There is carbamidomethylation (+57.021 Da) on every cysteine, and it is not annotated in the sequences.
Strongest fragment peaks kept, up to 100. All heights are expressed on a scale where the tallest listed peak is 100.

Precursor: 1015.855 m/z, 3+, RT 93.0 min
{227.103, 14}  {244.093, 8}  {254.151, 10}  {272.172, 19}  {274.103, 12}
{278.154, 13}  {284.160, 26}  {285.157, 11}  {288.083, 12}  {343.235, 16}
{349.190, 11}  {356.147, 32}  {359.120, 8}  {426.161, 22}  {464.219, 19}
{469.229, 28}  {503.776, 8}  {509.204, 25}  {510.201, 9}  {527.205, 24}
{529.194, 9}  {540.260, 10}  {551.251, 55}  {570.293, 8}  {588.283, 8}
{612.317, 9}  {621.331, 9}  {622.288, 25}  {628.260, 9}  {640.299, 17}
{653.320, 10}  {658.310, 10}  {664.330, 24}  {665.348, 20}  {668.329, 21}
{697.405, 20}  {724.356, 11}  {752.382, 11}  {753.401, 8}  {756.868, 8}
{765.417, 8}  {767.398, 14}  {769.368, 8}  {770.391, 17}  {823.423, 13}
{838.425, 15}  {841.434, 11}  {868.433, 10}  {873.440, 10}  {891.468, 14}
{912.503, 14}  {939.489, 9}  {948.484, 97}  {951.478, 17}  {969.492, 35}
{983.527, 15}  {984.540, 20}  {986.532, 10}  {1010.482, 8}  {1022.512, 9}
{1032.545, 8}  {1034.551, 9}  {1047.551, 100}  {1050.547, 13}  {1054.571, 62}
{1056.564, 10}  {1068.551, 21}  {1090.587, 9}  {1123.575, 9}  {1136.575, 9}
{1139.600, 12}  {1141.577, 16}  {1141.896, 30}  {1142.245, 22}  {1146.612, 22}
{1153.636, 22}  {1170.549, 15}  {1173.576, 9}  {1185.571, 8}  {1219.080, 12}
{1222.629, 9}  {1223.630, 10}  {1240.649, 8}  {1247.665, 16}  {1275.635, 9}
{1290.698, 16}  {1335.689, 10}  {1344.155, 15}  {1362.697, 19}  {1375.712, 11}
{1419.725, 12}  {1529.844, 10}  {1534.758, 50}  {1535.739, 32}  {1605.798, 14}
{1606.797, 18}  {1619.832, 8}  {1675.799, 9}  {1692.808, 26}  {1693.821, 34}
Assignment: VTTPEEIAQVATISAN[Deamidated]GDTVVGNLISDAMK [95%]
PTMs: deamidation on N16; Backbone bonds with an ion: 21 of 29; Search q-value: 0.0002
Annotated peaks: 227.103 -> internal PE | 244.093 -> internal AN[Deamidated]G | 274.103 -> internal SAN[Deamidated] | 278.154 -> y2 | 284.160 -> b3-H2O | 285.157 -> internal GNL | 288.083 -> internal N[Deamidated]GD | 349.190 -> y3 | 356.147 -> internal PEE | 359.120 -> internal AN[Deamidated]GD | 464.219 -> y4 | 469.229 -> internal PEEI | 551.251 -> y5 | 664.330 -> y6 | 668.329 -> internal PEEIAQ | 752.382 -> b7-H2O | 770.391 -> b7 | 823.423 -> b8-H2O | 841.434 -> b8 | 873.440 -> y8-H2O | 891.468 -> y8 | 948.484 -> y9 | 951.478 -> b9-H2O | 969.492 -> b9 | 1047.551 -> y10 | 1050.547 -> b10-H2O | 1068.551 -> b10 | 1139.600 -> b11 | 1146.612 -> y11 | 1222.629 -> b12-H2O | 1223.630 -> b12-NH3 | 1240.649 -> b12 | 1247.665 -> y12 | 1335.689 -> b13-H2O | 1362.697 -> y13 | 1419.725 -> y14 | 1534.758 -> y15 | 1605.798 -> y16 | 1606.797 -> y16 iso1 | 1675.799 -> y17-NH3 | 1692.808 -> y17 | 1693.821 -> y17 iso1

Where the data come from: Digestion protease: trypsin. Fragmentation method: HCD.